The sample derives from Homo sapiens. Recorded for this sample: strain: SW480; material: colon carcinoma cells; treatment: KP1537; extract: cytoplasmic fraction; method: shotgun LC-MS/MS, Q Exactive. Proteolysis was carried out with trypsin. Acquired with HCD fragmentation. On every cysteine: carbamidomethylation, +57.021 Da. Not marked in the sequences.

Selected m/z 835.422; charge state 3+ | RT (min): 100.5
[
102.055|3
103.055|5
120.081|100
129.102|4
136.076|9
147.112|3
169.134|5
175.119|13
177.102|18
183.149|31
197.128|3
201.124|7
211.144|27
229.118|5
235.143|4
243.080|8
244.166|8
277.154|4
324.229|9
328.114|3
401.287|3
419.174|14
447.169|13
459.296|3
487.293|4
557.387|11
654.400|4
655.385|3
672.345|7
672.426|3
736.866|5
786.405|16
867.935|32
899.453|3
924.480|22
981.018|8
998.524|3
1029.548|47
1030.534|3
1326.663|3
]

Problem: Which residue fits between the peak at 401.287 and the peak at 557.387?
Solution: It works out to 156.100, which fits arginine (R) (residue mass 156.101).

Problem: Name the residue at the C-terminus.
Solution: Residue: arginine (R).

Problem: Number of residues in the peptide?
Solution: The peptide is 21 residues long.

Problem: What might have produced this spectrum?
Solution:
* [Gln->pyro-Glu]-QMGFPLIYVEAEQVEDDRLLR (confident, 99%)

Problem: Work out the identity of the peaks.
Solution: 120.081 is imm F, 1029.548 is y17(2+), 867.935 is y14(2+), 183.149 is internal PL-CO, 211.144 is internal PL, 924.480 is y15(2+), 786.405 is y13(2+), 419.174 is a4, 175.119 is y1, 447.169 is b4, 557.387 is y4, 136.076 is imm Y, 324.229 is internal PLI, 981.018 is y16(2+), 243.080 is b2, 201.124 is internal VE-CO, 672.345 is y11(2+), 736.866 is y12(2+), 229.118 is internal VE, 487.293 is internal PLIY, 654.400 is y5-H2O, 277.154 is internal IY, 998.524 is y8-NH3, 655.385 is y5-NH3, 401.287 is y3, 899.453 is y7-NH3, 102.055 is imm E, 1326.663 is y11-NH3

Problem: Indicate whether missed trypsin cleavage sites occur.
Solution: 1, after R18.